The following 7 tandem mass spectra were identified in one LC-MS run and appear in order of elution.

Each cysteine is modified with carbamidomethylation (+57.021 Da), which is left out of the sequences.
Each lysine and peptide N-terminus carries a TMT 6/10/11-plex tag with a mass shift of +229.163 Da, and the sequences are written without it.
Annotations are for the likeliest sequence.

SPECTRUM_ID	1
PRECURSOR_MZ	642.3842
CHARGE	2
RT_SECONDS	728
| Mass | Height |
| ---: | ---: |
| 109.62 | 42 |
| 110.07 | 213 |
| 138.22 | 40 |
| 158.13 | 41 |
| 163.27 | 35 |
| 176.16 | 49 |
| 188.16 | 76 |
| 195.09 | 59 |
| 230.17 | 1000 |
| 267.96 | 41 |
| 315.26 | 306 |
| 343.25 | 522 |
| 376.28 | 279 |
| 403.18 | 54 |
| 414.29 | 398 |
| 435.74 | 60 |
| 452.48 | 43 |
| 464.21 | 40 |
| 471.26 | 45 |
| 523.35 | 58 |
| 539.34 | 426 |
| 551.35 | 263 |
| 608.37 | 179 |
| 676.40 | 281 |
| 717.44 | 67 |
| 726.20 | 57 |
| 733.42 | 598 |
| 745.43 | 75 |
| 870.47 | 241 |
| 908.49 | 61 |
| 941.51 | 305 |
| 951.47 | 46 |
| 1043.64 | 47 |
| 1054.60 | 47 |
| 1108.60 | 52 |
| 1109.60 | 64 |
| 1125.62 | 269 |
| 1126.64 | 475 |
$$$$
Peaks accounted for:
| m/z | ion |
|---|---|
| 376.28 | y1 +K |
| 539.34 | y2 +Y |
| 676.40 | y3 +H |
| 733.42 | y4 +G |
| 435.74 | y5^2 +H |
| 941.51 | y6 +A |
| 471.26 | y6^2 |
| 343.25 | b1 +I |
| 414.29 | b2 +A |
| 551.35 | b3 +H |
| 608.37 | b4 +G |
| 745.43 | b5 +H |
| 908.49 | b6 +Y |
| 315.26 | a1 |
| 523.35 | a3 |
| 717.44 | a5 |
| 195.09 | int(HG) |
| 403.18 | int(AHGH) |
| 110.07 | immonium H |
| 230.17 | whole tag |
Sequence: IAHGHYK - confident, 99%
PTMs: only the fixed ones
Elemental formula: C54[13C]8H96N14[15N]2O13
Theoretical neutral mass: 1282.7552 Da
Error: -1.0 ppm
Cleavages seen: 6 of 6

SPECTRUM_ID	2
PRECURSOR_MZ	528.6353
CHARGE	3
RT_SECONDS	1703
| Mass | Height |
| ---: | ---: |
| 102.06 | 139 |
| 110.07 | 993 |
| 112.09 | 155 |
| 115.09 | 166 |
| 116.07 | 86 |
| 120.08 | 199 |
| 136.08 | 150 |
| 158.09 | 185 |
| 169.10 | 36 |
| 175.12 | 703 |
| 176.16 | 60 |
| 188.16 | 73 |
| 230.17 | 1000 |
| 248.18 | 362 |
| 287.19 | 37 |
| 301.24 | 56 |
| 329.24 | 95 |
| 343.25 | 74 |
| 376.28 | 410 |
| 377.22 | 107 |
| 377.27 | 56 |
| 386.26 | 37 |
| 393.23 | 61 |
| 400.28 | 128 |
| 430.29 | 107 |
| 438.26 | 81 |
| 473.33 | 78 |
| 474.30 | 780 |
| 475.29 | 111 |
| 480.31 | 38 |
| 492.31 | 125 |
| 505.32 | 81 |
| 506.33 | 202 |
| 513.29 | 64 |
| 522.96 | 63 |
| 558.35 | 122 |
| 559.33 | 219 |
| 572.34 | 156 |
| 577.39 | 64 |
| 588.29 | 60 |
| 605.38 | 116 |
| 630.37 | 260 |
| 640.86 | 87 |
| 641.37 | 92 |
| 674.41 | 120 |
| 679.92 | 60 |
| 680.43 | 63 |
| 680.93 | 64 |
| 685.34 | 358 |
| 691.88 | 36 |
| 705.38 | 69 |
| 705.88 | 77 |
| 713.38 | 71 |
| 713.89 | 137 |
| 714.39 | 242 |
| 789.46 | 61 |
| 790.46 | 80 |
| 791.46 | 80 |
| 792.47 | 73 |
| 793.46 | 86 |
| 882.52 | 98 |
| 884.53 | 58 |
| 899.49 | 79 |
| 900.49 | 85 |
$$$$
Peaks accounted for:
| m/z | ion |
|---|---|
| 175.12 | y1 +R |
| 588.29 | y4 +FHE |
| 685.34 | y5 +P |
| 513.29 | y8^2 +ALR |
| 329.24 | b1 +V |
| 430.29 | b2 +T |
| 559.33 | b3 +E |
| 630.37 | b4 +A |
| 572.34 | b8^2 |
| 640.86 | b9^2 +H |
| 705.38 | b10^2 +E |
| 158.09 | y1-17 |
| 882.52 | b6-17 |
| 301.24 | a1 |
| 522.96 | precursor-17^3 |
| 102.06 | immonium E |
| 110.07 | immonium H |
| 112.09 | immonium R-17 |
| 120.08 | immonium F |
| 230.17 | whole tag |
| 641.37 | b9^2 iso1 |
| 705.88 | b10^2 iso1 |
Sequence: VTEALRPFHER - confident, 99%
PTMs: only the fixed ones
Elemental formula: C68[13C]4H115N20[15N]O19
Theoretical neutral mass: 1582.8783 Da
Error: +3.7 ppm
Cleavages seen: 9 of 10

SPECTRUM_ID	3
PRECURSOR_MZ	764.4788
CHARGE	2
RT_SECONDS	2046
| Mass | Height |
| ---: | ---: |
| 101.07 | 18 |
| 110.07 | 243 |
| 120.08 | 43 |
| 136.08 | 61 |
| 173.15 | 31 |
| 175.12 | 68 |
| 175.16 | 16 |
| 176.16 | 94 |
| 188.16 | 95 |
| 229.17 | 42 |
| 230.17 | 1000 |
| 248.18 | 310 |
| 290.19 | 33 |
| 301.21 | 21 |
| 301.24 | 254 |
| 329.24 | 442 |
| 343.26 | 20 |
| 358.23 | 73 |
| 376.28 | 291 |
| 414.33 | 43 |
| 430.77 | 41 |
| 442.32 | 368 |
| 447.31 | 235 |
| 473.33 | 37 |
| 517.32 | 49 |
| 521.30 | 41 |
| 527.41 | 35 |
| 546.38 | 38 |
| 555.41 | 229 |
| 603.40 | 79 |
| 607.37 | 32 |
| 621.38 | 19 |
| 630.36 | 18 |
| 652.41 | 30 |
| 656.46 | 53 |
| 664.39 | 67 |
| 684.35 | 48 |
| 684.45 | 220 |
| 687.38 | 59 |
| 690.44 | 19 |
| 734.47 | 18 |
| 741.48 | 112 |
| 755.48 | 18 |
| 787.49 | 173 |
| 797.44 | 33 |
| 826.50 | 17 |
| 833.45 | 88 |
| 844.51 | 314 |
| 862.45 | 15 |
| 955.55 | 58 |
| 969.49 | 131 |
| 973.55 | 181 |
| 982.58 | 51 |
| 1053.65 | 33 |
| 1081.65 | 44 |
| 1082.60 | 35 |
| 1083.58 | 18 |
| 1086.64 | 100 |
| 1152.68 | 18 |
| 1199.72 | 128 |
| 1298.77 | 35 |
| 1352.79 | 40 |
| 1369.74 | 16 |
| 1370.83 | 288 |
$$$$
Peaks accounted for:
| m/z | ion |
|---|---|
| 376.28 | y1 +K |
| 447.31 | y2 +A |
| 546.38 | y3 +V |
| 603.40 | y4 +G |
| 690.44 | y5 +S |
| 787.49 | y6 +P |
| 844.51 | y7 +G |
| 973.55 | y8 +E |
| 1086.64 | y9 +L |
| 1199.72 | y10 +L |
| 329.24 | b1 +V |
| 442.32 | b2 +L |
| 555.41 | b3 +L |
| 684.45 | b4 +E |
| 741.48 | b5 +G |
| 982.58 | b8 +PSG |
| 1081.65 | b9 +V |
| 1152.68 | b10 +A |
| 826.50 | y7-18 |
| 955.55 | y8-18 |
| 301.24 | a1 |
| 414.33 | a2 |
| 527.41 | a3 |
| 1053.65 | a9 |
| 755.48 | precursor-18^2 |
| 230.17 | whole tag |
Sequence: VLLEGPSGVAK - confident, 99%
PTMs: only the fixed ones
Elemental formula: C64[13C]8H124N14[15N]2O19
Theoretical neutral mass: 1526.9438 Da
Error: -0.5 ppm
Cleavages seen: 10 of 10

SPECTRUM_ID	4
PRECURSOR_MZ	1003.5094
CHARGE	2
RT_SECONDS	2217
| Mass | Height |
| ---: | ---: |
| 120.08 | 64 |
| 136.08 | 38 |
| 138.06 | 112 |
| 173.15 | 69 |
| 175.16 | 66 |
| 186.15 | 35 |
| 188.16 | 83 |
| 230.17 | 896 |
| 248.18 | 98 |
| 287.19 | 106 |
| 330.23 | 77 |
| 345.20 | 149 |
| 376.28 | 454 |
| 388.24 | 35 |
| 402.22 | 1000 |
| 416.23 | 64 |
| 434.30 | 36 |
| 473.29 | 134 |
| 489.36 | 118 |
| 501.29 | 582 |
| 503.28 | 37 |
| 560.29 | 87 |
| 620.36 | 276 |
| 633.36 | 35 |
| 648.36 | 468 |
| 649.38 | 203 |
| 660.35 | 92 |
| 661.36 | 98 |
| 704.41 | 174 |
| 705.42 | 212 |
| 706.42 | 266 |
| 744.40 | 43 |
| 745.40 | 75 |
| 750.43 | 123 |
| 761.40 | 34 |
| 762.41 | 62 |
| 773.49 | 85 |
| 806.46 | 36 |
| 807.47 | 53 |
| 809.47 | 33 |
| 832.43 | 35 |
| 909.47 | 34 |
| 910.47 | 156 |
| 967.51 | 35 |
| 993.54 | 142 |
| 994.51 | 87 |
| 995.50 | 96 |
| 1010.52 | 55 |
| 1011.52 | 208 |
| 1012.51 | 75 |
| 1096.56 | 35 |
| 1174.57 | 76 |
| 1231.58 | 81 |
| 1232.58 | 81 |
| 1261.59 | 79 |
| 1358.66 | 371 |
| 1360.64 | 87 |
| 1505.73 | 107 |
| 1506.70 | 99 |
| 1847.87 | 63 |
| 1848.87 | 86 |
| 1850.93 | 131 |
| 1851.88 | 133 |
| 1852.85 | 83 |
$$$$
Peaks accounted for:
| m/z | ion |
|---|---|
| 376.28 | y1 +K |
| 489.36 | y2 +L |
| 750.43 | y4 +TC |
| 910.47 | y5 +C |
| 1011.52 | y6 +T |
| 1174.57 | y7 +Y |
| 1261.59 | y8 +S |
| 1358.66 | y9 +P |
| 1505.73 | y10 +F |
| 287.19 | b1 +G |
| 402.22 | b2 +D |
| 501.29 | b3 +V |
| 648.36 | b4 +F |
| 745.40 | b5 +P |
| 832.43 | b6 +S |
| 995.50 | b7 +Y |
| 1096.56 | b8 +T |
| 473.29 | a3 |
| 620.36 | a4 |
| 967.51 | a7 |
| 994.51 | precursor-18^2 |
| 120.08 | immonium F |
| 136.08 | immonium Y |
| 230.17 | whole tag |
Sequence: GDVFPSYTCTCLK - confident, 99%
PTMs: only the fixed ones
Elemental formula: C83[13C]8H142N18[15N]2O26S2
Theoretical neutral mass: 2005.0055 Da
Error: -0.6 ppm
Cleavages seen: 11 of 12

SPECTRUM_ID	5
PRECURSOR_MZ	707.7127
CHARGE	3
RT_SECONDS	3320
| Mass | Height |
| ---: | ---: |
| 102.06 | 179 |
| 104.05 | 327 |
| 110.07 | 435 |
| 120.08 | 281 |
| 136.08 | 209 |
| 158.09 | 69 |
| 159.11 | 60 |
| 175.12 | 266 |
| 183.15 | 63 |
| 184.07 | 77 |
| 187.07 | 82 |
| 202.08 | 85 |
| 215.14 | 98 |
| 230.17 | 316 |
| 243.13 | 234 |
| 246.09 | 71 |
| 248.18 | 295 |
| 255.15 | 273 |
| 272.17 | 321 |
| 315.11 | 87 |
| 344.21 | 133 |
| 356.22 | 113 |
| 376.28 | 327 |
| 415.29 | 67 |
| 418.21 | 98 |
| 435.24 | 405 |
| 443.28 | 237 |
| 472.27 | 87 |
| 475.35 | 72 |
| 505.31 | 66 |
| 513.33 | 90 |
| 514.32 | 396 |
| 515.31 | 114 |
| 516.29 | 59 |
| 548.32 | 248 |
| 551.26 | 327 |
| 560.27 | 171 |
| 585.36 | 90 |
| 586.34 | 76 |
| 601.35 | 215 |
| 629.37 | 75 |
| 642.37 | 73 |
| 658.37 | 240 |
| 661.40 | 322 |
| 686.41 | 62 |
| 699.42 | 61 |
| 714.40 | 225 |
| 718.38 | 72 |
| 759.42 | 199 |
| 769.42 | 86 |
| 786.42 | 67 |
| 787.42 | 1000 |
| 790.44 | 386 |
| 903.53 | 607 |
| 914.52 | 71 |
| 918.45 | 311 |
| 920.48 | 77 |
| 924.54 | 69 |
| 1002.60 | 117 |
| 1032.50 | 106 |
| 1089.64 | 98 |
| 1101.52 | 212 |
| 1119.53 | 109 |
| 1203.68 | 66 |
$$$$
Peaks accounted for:
| m/z | ion |
|---|---|
| 175.12 | y1 +R |
| 272.17 | y2 +P |
| 435.24 | y3 +Y |
| 548.32 | y4 +L |
| 661.40 | y5 +I |
| 790.44 | y6 +E |
| 903.53 | y7 +L |
| 1002.60 | y8 +V |
| 1089.64 | y9 +S |
| 1203.68 | y10 +N |
| 344.21 | b1 +N |
| 443.28 | b2 +V |
| 514.32 | b3 +A |
| 601.35 | b4 +S |
| 658.37 | b5 +G |
| 787.42 | b6 +E |
| 918.45 | b7 +M |
| 1032.50 | b8 +N |
| 1119.53 | b9 +S |
| 158.09 | y1-17 |
| 255.15 | y2-17 |
| 418.21 | y3-17 |
| 1101.52 | b9-18 |
| 415.29 | a2 |
| 759.42 | a6 |
| 184.07 | int(NS-18) |
| 187.07 | int(GE) |
| 202.08 | int(NS) |
| 215.14 | int(LE-28) |
| 243.13 | int(LE) |
| 246.09 | int(MN) |
| 356.22 | int(LEI) |
| 102.06 | immonium E |
| 104.05 | immonium M |
| 136.08 | immonium Y |
| 230.17 | whole tag |
Sequence: NVASGEMNSVLEILYPR - confident, 99%
PTMs: only the fixed ones
Elemental formula: C90[13C]4H154N23[15N]O29S
Theoretical neutral mass: 2120.1139 Da
Error: +1.1 ppm
Cleavages seen: 16 of 16

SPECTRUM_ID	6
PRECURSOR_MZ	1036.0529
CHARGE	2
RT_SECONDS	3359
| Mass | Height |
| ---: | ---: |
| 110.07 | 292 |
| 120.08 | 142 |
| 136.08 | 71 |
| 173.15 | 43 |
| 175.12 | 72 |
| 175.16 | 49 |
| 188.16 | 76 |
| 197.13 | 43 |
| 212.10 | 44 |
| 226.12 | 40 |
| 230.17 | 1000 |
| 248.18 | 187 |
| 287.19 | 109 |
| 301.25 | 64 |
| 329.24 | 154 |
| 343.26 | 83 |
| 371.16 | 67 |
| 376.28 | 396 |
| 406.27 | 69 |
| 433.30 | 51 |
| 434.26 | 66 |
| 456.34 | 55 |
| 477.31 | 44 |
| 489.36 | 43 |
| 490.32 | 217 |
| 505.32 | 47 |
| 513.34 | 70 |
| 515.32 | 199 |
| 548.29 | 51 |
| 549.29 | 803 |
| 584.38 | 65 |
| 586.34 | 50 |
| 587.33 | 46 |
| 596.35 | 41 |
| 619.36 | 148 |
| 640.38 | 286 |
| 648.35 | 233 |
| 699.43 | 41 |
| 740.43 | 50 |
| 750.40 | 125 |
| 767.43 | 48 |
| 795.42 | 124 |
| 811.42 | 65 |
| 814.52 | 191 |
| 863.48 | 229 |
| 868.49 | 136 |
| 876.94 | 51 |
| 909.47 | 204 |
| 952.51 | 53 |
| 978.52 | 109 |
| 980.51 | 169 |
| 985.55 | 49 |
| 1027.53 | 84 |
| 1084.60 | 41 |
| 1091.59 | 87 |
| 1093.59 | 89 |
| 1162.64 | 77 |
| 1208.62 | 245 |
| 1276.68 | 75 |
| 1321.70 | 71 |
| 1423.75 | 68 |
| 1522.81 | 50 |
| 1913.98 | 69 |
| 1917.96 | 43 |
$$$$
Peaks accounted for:
| m/z | ion |
|---|---|
| 376.28 | y1 +K |
| 490.32 | y2 +N |
| 619.36 | y3 +E |
| 750.40 | y4 +M |
| 863.48 | y5 +L |
| 978.52 | y6 +D |
| 1091.59 | y7 +L |
| 1162.64 | y8 +A |
| 1276.68 | y9 +N |
| 1423.75 | y10 +F |
| 1522.81 | y11 +V |
| 287.19 | b1 +G |
| 434.26 | b2 +F |
| 549.29 | b3 +D |
| 648.35 | b4 +V |
| 795.42 | b5 +F |
| 909.47 | b6 +N |
| 980.51 | b7 +A |
| 1093.59 | b8 +L |
| 1208.62 | b9 +D |
| 1321.70 | b10 +L |
| 406.27 | a2 |
| 767.43 | a5 |
| 952.51 | a7 |
| 1027.53 | precursor-17^2 |
| 120.08 | immonium F |
| 230.17 | whole tag |
Sequence: GFDVFNALDLMENK - confident, 99%
PTMs: only the fixed ones
Elemental formula: C88[13C]8H149N19[15N]2O27S
Theoretical neutral mass: 2070.0862 Da
Error: +2.5 ppm
Cleavages seen: 13 of 13

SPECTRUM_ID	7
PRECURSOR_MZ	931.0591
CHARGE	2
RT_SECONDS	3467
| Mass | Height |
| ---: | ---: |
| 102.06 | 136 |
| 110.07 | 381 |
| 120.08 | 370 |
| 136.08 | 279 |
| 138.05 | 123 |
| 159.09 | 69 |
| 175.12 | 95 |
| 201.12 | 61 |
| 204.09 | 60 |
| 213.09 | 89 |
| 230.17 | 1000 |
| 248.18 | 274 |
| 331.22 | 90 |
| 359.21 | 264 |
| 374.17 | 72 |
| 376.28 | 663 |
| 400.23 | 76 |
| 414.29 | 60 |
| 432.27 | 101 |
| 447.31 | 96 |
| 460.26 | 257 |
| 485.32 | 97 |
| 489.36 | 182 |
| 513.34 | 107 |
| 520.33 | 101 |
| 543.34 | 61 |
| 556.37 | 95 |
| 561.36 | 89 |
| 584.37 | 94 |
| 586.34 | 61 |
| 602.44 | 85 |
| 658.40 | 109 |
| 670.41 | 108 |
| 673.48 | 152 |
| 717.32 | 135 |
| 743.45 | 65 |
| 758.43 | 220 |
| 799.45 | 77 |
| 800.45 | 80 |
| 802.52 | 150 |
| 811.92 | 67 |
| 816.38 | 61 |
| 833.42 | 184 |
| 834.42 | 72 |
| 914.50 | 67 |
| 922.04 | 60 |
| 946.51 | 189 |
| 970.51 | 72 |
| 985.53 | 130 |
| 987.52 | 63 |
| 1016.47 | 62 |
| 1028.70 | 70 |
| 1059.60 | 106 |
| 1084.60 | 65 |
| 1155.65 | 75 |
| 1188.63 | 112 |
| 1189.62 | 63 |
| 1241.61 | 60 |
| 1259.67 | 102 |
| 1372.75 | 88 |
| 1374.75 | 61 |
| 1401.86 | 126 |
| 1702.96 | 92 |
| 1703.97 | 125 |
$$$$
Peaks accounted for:
| m/z | ion |
|---|---|
| 376.28 | y1 +K |
| 489.36 | y2 +L |
| 602.44 | y3 +L |
| 673.48 | y4 +A |
| 802.52 | y5 +E |
| 1028.70 | y7 +LI |
| 1401.86 | y10 +PFE |
| 359.21 | b1 +E |
| 460.26 | b2 +T |
| 833.42 | b5 +PFE |
| 946.51 | b6 +L |
| 1059.60 | b7 +I |
| 1188.63 | b8 +E |
| 1259.67 | b9 +A |
| 1372.75 | b10 +L |
| 743.45 | y11-17^2 |
| 331.22 | a1 |
| 432.27 | a2 |
| 374.17 | int(PFE) |
| 102.06 | immonium E |
| 120.08 | immonium F |
| 230.17 | whole tag |
Sequence: ETPFELIEALLK - confident, 99%
PTMs: only the fixed ones
Elemental formula: C82[13C]8H147N15[15N]2O24
Theoretical neutral mass: 1860.1014 Da
Error: +1.2 ppm
Cleavages seen: 9 of 11

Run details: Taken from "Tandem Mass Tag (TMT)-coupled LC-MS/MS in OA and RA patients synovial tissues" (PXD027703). Species: Homo sapiens. The sample: run type: fraction series; material: synovial tissue; mixed groups: rheumatoid arthritis pools and osteoarthritis pools; extract: high pH reversed-phase peptide fraction. Enzyme used for proteolysis: trypsin. Instrument = Q Exactive; fragmentation = HCD.